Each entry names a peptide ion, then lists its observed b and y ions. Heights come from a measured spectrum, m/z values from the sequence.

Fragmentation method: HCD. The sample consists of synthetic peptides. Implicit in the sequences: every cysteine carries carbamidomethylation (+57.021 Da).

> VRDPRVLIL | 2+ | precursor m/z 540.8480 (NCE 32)
- 132.102, int 3 "y1"
- 245.186, int 3 "y2"
- 256.177, int 3 "b2"
- 312.682, int 3 "b5++"
- 362.217, int 2 "b6++"
- 371.204, int 95 "b3"
- 418.759, int 5 "b7++"
- 475.301, int 7 "b8++"
- 491.314, int 1 "y8++"
- 710.492, int 100 "y6"
- 825.519, int 3 "y7"

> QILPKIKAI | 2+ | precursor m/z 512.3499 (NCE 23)
- 132.102, int 17 "y1"
- 203.139, int 21 "y2"
- 242.150, int 49 "b2"
- 331.234, int 11 "y3"
- 335.237, int 24 "y6++"
- 355.234, int 27 "b3"
- 391.779, int 11 "y7++"
- 411.284, int 6 "b7++"
- 444.318, int 4 "y4"
- 446.803, int 21 "b8++"
- 572.413, int 5 "y5"
- 669.466, int 100 "y6"
- 693.466, int 7 "b6"
- 782.550, int 78 "y7"
- 821.561, int 11 "b7"
- 895.634, int 4 "y8"

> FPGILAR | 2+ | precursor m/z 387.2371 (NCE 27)
- 175.119, int 3 "y1"
- 245.128, int 6 "b2"
- 246.156, int 2 "y2"
- 302.150, int 2 "b3"
- 313.703, int 100 "y6++"
- 359.240, int 11 "y3"
- 415.234, int 2 "b4"
- 472.324, int 7 "y4"
- 528.318, int 1 "b5"
- 529.346, int 56 "y5"
- 626.398, int 23 "y6"

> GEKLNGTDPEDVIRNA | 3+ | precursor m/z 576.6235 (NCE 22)
- 187.071, int 6 "b2"
- 204.098, int 4 "y2"
- 286.679, int 2 "y5++"
- 344.193, int 2 "y6++"
- 350.685, int 2 "b7++"
- 360.199, int 12 "y3"
- 408.198, int 12 "b8++"
- 428.250, int 3 "b4"
- 456.725, int 3 "b9++"
- 457.241, int 100 "y8++"
- 473.283, int 29 "y4"
- 514.754, int 10 "y9++"
- 521.246, int 7 "b10++"
- 542.293, int 6 "b5"
- 565.278, int 4 "y10++"
- 572.352, int 13 "y5"
- 578.759, int 12 "b11++"
- 593.789, int 1 "y11++"
- 599.315, int 2 "b6"
- 628.294, int 8 "b12++"
- 650.810, int 2 "y12++"
- 684.836, int 3 "b13++"
- 687.378, int 30 "y6"
- 700.362, int 6 "b7"
- 707.352, int 1 "y13++"
- 762.886, int 9 "b14++"
- 771.400, int 5 "y14++"
- 815.389, int 40 "b8"
- 819.908, int 6 "b15++"
- 913.474, int 11 "y8"
- 1028.501, int 2 "y9"
- 1041.485, int 2 "b10"
- 1156.512, int 3 "b11"

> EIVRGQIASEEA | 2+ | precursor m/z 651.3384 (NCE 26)
- 219.098, int 35 "y2"
- 243.134, int 17 "b2"
- 342.202, int 4 "b3"
- 348.140, int 7 "y3"
- 398.737, int 8 "b7++"
- 434.256, int 21 "b8++"
- 435.172, int 17 "y4"
- 477.772, int 12 "b9++"
- 498.303, int 8 "b4"
- 506.209, int 16 "y5"
- 542.293, int 17 "b10++"
- 606.815, int 21 "b11++"
- 683.383, int 23 "b6"
- 796.468, int 63 "b7"
- 867.505, int 100 "b8"
- 954.537, int 45 "b9"
- 960.474, int 6 "y9"
- 1059.543, int 9 "y10"
- 1083.579, int 79 "b10"

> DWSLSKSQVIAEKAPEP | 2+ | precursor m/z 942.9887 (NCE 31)
- 116.071, int 17 "y1"
- 302.114, int 25 "b2"
- 342.166, int 100 "y3"
- 389.146, int 29 "b3"
- 413.203, int 32 "y4"
- 541.298, int 17 "y5"
- 589.262, int 11 "b5"
- 670.341, int 7 "y6"
- 741.378, int 10 "y7"
- 772.409, int 40 "b14++"
- 804.389, int 14 "b7"
- 854.462, int 10 "y8"
- 885.457, int 42 "b16++"
- 932.447, int 12 "b8"
- 1031.516, int 15 "b9"
- 1144.600, int 11 "b10"
- 1168.621, int 11 "y11"
- 1543.812, int 11 "b14"

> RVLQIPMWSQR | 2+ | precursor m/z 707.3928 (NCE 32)
- 175.119, int 100 "y1"
- 256.177, int 9 "b2"
- 303.178, int 8 "y2"
- 305.705, int 2 "b5++"
- 354.232, int 9 "b6++"
- 369.261, int 10 "b3"
- 390.210, int 10 "y3"
- 497.319, int 27 "b4"
- 512.792, int 5 "b8++"
- 576.289, int 9 "y4"
- 610.404, int 87 "b5"
- 620.337, int 2 "b10++"
- 804.382, int 96 "y6"
- 838.497, int 53 "b7"
- 917.466, int 22 "y7"
- 1024.576, int 29 "b8"
- 1045.525, int 20 "y8"
- 1111.608, int 19 "b9"
- 1158.609, int 35 "y9"
- 1239.667, int 33 "b10"
- 1257.677, int 54 "y10"

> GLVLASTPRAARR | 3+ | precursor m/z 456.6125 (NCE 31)
- 171.113, int 18 "b2"
- 175.119, int 23 "y1"
- 270.181, int 15 "b3"
- 363.728, int 2 "y6++"
- 414.252, int 3 "y7++"
- 457.768, int 19 "y8++"
- 493.286, int 76 "y9++"
- 549.828, int 100 "y10++"
- 599.362, int 49 "y11++"

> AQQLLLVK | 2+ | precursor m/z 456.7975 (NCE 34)
- 147.113, int 79 "y1"
- 200.103, int 100 "b2"
- 246.181, int 77 "y2"
- 328.162, int 21 "b3"
- 359.265, int 76 "y3"
- 441.246, int 7 "b4"
- 472.349, int 55 "y4"
- 554.330, int 4 "b5"
- 585.433, int 50 "y5"
- 713.492, int 78 "y6"
- 841.551, int 2 "y7"

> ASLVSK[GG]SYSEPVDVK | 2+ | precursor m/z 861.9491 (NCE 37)
- 147.113, int 30 "y1"
- 159.076, int 11 "b2"
- 246.181, int 46 "y2"
- 272.160, int 26 "b3"
- 361.208, int 34 "y3"
- 460.277, int 7 "y4"
- 557.329, int 100 "y5"
- 686.372, int 7 "y6"
- 773.404, int 19 "y7"
- 936.467, int 21 "y8"
- 1023.499, int 42 "y9"
- 1265.637, int 7 "y10"
- 1352.669, int 18 "y11"